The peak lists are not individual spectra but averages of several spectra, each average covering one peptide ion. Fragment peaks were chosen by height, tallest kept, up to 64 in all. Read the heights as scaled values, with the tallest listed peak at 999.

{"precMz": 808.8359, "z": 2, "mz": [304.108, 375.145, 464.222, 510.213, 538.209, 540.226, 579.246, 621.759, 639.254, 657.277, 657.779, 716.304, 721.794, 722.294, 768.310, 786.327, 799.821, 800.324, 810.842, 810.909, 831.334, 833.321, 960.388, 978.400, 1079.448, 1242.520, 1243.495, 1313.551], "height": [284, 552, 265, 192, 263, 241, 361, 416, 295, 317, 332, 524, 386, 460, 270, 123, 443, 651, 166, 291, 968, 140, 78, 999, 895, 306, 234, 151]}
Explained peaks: 304.108 -> b3 | 375.145 -> b4 | 464.222 -> y4 | 510.213 -> a5 | 538.209 -> b5 | 540.226 -> y9++ | 579.246 -> y5 | 621.759 -> y10++ | 639.254 -> b6 | 657.277 -> y11++ | 657.779 -> y11++ iso1 | 716.304 -> y6 | 768.310 -> b7-H2O | 786.327 -> b7 | 799.821 -> precursor-H2O++ | 800.324 -> precursor-NH3++ | 831.334 -> y7 | 960.388 -> y8-H2O | 978.400 -> y8 | 1079.448 -> y9 | 1242.520 -> y10 | 1313.551 -> y11
Possible identities:
- SSEAYTFN[+0.9840]HDSMAR | 0.99
Modifications: deamidation on N8; Chemical formula: C67H97N19O26S; Calculated monoisotopic mass: 1615.6573 Da; Matched intensity: 84%

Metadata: Organism: Zea mays. Ion dissociation was performed by CID.